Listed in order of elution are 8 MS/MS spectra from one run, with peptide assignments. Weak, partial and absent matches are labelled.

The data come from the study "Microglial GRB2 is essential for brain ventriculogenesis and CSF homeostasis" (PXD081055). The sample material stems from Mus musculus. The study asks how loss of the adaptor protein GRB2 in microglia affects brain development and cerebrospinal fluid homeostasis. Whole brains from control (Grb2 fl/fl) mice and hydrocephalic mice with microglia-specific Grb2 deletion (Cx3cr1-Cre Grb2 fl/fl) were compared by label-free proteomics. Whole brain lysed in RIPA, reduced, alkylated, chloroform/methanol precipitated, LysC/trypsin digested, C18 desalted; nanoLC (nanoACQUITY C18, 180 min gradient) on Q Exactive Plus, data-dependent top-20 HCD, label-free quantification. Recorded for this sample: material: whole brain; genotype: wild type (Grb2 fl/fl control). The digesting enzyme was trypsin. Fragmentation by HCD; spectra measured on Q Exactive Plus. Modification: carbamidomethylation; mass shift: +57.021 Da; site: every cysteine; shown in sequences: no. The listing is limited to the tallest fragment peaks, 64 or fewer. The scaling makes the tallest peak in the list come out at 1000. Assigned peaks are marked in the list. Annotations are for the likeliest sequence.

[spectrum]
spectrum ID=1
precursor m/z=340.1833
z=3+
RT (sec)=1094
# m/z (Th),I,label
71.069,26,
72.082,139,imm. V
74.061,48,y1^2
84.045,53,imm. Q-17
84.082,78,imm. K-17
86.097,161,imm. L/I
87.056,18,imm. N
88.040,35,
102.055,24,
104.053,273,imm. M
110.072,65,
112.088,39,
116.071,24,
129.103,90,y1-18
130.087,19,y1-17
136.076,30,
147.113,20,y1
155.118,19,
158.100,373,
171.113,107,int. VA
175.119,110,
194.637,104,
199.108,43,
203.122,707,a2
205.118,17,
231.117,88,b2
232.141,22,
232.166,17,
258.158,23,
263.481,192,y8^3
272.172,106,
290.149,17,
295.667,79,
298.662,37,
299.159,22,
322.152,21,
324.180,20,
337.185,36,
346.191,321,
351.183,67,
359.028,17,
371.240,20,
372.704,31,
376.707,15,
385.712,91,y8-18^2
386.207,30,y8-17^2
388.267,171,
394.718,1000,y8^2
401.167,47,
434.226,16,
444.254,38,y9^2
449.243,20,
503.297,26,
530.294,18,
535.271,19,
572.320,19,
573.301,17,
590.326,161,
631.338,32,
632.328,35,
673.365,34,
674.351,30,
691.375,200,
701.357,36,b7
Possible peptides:
#1 MVAALQSGNK - possible, 60%
#2 another sequence or form - possible, 40%

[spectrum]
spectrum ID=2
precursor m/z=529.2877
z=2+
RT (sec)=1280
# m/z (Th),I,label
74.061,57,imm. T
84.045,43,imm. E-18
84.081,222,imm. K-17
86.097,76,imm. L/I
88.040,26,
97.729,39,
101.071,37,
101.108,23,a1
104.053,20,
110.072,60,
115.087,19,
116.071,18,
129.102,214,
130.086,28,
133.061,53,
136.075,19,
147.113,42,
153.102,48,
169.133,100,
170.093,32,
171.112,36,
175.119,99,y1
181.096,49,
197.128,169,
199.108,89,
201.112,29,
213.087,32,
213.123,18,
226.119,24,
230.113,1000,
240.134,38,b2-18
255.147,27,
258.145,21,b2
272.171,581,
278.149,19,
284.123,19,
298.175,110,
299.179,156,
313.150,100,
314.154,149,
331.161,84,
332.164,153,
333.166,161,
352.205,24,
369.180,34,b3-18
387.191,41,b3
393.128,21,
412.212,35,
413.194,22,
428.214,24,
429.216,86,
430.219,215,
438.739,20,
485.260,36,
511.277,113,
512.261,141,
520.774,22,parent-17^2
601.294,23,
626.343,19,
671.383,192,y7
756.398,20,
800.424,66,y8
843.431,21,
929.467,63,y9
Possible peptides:
#1 KEEPGGLATR - probable, 90%
Mods: none
Theoretical neutral mass: 1056.5564 Da
Protein's organism: Mus musculus
Stretches of unproven order: P4-T9

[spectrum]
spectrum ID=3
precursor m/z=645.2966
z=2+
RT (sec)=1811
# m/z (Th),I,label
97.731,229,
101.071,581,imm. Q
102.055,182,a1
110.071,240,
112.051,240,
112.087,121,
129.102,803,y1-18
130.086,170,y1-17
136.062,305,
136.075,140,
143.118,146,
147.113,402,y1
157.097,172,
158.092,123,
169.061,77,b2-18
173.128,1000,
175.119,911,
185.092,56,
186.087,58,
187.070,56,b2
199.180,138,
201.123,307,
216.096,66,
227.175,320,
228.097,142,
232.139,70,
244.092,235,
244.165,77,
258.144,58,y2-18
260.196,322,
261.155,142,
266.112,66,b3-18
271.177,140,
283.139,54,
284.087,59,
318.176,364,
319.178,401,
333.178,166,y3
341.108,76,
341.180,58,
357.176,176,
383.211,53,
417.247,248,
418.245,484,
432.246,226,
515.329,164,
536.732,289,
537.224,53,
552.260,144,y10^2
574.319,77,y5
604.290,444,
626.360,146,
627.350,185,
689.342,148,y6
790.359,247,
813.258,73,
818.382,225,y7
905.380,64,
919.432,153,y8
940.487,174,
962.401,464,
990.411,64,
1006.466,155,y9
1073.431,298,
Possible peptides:
#1 EGPSTEDIQGEK - probable, 90%
Mods: none
Theoretical neutral mass: 1288.5783 Da
Protein's organism: Mus musculus
Stretches of unproven order: E1-G2, I8-Q9, G10-E11
Further peaks fit a co-eluting peptide: SIQGDGEGDGDLK (2+), giving b2 201.12, y2 260.20, y4 432.25, y6 604.29, y8 790.36, y9 905.38, y10 962.40

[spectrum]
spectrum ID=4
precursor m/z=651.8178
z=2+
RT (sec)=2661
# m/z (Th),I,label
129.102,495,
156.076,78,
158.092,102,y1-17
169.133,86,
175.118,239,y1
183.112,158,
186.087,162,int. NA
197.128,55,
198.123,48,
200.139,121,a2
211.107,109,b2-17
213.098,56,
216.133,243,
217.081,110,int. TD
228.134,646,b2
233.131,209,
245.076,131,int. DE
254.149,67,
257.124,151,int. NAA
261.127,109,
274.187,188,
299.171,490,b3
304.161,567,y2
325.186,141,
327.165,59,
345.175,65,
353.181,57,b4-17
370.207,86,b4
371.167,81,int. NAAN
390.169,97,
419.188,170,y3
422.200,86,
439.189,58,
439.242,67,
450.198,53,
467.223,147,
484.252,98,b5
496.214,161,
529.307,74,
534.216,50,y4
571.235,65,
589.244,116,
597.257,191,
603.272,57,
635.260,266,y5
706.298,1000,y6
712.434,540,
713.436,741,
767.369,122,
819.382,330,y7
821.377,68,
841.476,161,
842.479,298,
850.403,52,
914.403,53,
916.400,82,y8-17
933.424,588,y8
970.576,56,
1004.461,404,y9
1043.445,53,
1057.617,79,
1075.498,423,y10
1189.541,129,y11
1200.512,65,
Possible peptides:
#1 INAANIATDDER - confident, 99%
Mods: none
Theoretical neutral mass: 1301.6212 Da
Protein's organism: Mus musculus
Stretches of unproven order: none

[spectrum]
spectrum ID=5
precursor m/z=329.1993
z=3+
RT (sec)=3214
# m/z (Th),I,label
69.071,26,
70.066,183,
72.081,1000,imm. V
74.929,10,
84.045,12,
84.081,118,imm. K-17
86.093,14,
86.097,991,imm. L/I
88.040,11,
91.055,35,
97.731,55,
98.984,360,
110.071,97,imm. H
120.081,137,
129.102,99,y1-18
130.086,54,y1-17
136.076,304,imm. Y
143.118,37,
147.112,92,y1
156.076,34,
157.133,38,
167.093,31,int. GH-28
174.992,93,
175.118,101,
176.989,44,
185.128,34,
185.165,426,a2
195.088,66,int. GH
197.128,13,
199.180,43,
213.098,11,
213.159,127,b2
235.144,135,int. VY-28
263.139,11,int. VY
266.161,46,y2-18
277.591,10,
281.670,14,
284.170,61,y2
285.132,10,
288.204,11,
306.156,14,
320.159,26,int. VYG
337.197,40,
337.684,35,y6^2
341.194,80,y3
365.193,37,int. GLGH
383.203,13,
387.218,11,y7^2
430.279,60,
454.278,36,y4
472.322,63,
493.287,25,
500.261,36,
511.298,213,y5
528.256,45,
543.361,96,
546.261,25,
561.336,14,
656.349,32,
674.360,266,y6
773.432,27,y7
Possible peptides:
#1 VLVYGLGHK - confident, 99%
Mods: none
Theoretical neutral mass: 984.5757 Da
Protein's organism: Mus musculus
Stretches of unproven order: V1-L2

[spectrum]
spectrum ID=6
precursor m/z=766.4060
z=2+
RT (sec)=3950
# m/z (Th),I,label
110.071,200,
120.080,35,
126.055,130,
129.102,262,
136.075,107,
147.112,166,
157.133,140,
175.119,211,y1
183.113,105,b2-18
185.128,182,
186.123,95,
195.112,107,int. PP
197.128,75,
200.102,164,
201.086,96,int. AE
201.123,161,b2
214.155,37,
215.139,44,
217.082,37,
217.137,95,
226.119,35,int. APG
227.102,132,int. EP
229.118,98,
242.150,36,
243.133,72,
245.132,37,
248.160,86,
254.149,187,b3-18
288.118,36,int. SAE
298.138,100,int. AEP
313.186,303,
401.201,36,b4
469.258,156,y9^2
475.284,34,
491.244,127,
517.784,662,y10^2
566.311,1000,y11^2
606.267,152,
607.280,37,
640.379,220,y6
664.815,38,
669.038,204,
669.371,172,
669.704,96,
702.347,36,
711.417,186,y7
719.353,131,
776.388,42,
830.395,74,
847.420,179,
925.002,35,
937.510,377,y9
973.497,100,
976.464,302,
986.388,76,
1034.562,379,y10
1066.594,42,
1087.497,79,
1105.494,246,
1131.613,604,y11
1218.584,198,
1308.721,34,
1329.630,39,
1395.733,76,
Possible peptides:
#1 LSAEPPPEAPGTPLR - confident, 99%
Mods: none
Theoretical neutral mass: 1530.8042 Da
Protein's organism: Mus musculus
Stretches of unproven order: L1-S2, A3-E4, P7-E8, P10-L14
Further peaks fit a co-eluting peptide: IAQLEEQLDNETK (2+), giving y1 147.11, b2 185.13, y2 248.16, b3 313.19, y4 491.24, y6 719.35, y7 847.42, y9 1105.49, y10 1218.58

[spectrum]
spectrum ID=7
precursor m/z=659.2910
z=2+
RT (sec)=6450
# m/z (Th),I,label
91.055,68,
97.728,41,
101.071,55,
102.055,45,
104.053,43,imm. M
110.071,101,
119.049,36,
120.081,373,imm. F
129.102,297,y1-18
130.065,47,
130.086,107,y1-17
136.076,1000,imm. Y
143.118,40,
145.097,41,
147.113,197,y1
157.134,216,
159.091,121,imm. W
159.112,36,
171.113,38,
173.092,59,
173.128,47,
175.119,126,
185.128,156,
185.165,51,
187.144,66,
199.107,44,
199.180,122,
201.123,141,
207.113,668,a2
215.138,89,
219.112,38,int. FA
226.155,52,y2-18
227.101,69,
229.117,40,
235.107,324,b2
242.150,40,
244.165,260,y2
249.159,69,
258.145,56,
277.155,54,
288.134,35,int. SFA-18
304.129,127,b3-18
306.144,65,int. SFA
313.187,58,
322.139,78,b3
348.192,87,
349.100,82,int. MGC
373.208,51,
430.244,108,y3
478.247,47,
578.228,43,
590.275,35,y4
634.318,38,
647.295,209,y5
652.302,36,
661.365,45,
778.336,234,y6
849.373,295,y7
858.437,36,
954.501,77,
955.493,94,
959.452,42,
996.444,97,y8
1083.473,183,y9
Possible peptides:
#1 AYSFAMGCWPK - confident, 99%
Mods: only the fixed ones
Theoretical neutral mass: 1316.5682 Da
Protein's organism: Mus musculus
Stretches of unproven order: A1-Y2

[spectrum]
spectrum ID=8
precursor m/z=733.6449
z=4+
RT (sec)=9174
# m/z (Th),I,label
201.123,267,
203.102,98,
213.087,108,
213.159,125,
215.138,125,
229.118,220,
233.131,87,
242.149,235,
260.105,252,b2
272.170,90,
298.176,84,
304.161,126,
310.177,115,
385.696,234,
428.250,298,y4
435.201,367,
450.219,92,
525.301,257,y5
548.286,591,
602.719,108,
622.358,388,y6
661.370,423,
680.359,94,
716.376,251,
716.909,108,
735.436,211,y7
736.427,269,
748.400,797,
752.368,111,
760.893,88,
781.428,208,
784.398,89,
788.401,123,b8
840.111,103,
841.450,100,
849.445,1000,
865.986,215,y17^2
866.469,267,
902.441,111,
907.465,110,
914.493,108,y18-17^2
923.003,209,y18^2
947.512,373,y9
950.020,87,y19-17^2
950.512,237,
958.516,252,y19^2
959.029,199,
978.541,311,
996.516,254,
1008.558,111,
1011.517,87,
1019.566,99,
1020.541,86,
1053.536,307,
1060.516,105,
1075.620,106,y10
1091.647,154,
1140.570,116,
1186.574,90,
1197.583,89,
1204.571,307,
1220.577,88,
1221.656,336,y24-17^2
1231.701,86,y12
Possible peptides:
#1 MQAAATLTEVANGIESLGVKPDLPPPPSK - probable, 90%
Mods: none
Theoretical neutral mass: 2930.5423 Da
Protein's organism: Mus musculus
Stretches of unproven order: M1-Q2, A3-T8, E9-V10, G13-L17, G18-V19, P21-D22, P26-K29